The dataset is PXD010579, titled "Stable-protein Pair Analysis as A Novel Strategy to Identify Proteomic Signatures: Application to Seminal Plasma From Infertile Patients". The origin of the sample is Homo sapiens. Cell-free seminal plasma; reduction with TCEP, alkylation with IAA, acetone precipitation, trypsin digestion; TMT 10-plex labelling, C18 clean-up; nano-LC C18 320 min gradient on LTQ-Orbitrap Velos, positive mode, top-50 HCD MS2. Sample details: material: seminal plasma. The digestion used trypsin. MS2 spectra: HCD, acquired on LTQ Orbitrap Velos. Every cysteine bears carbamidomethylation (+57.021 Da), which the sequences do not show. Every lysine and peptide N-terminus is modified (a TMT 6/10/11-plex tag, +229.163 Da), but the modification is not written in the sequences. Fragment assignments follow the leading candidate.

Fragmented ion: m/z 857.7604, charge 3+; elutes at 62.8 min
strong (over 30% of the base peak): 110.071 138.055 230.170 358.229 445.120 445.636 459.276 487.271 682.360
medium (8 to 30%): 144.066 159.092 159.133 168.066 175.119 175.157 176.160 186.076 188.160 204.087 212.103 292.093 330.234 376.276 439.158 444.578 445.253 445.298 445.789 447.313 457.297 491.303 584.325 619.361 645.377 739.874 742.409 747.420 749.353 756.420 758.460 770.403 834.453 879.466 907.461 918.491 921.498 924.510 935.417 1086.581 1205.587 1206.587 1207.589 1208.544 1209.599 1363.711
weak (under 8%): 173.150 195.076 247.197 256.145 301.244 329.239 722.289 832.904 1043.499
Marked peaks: 230.170 -> tag ion, 487.271 -> b2+, 110.071 -> imm. H, 682.360 -> y11++, 358.229 -> b1+, 459.276 -> a2+, 330.234 -> a1+, 742.409 -> a4+, 175.119 -> y1+, 770.403 -> b4+, 1363.711 -> y11+, 749.353 -> y7+, 584.325 -> b3+, 935.417 -> y9+, 739.874 -> y12++, 1208.544 -> b8+, 439.158 -> HGEN[+0.9840] internal, 159.092 -> imm. W, 907.461 -> b5+, 879.466 -> a5+, 722.289 -> PWHGEN[+0.9840] internal, 832.904 -> y14++
Likeliest peptide: QEPWHGEN[+0.9840]AKGESGQSTNR
Probability correct: 99%
Modified residues: deamidation on N8; Calculated monoisotopic mass: 2570.2515 Da; Mass error: +3.0 ppm; Intensity explained: 48%; Cleavages seen: 10 of 18; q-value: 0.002; Protein match: Semenogelin-1 (SEMG1, P04279); Position in protein: 395-413; Organism: Homo sapiens; Neutral mass: 2570.259 Da; Residues whose order the peaks leave open: G6-E7, A9-K10, G11-E12, S13-N18